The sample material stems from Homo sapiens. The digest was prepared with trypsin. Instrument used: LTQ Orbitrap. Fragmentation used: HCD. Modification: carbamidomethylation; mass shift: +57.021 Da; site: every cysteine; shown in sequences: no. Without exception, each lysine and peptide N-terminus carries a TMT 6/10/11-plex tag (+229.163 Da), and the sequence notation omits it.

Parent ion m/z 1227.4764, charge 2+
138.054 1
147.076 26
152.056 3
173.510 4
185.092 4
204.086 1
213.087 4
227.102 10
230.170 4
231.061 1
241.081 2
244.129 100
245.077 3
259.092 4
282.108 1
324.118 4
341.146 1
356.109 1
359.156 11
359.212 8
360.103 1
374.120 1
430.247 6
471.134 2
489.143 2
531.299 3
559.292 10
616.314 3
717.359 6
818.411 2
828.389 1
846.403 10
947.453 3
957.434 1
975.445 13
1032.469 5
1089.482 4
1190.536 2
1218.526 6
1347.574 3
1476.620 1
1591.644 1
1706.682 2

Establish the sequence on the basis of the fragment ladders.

The precursor ion (m/z 1227.4764, charge 2+) has a neutral mass of 2452.938 Da.

With water plus a proton (19.018) as the starting point, the y ladder from the C-terminus reads:
y1 147.076: +128.058 = Q
y2 244.129: +97.053 = P
y3 359.156: +115.027 = D
Taking the last y ion from MH+ leaves 2094.79 = an unread stretch

b ions in order from the N-terminus, measured from a proton (1.007):
b1 359.212: +358.205 = E with the terminal +229.16
b2 430.247: +71.035 = A
b3 559.292: +129.045 = E
b4 616.314: +57.022 = G
b5 717.359: +101.045 = T
b6 846.403: +129.044 = E
b7 975.445: +129.042 = E
b8 1032.469: +57.024 = G
b9 1089.482: +57.013 = G
b10 1218.526: +129.044 = E
b11 1347.574: +129.048 = E
b12 1476.620: +129.046 = E
b13 1591.644: +115.024 = D
b14 1706.682: +115.038 = D

b 1706.682 plus y 359.156 differs from the neutral mass plus two protons by 389.11 = an unread stretch

Reading, N- to C-terminus: EAEGTEEGGEEEDD[389.11]DPQ (unresolved stretches are given as masses).

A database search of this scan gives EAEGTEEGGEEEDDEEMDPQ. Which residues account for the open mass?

389.11 Da is EEM, whose residues add up to 389.126.
Peptide mass: 2452.939 Da (calculated).

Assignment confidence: 99%
Peak identities: y1 = 147.076, int DP-CO = 185.092, int DP = 213.087, y2-NH3 = 227.102, tag ion = 230.170, int DD = 231.061, int EE-H2O = 241.081, y2 = 244.129, int ED = 245.077, int EE = 259.092, y3-H2O = 341.146, int EED-H2O = 356.109, y3 = 359.156, b1 = 359.212, int EDD = 360.103, int EED = 374.120, b2 = 430.247, int EEDD = 489.143, a3 = 531.299, b3 = 559.292, b4 = 616.314, b5 = 717.359, a6 = 818.411, b6-H2O = 828.389, b6 = 846.403, a7 = 947.453, b7-H2O = 957.434, b7 = 975.445, b8 = 1032.469, b9 = 1089.482, a10 = 1190.536, b10 = 1218.526, b11 = 1347.574, b12 = 1476.620, b13 = 1591.644, b14 = 1706.682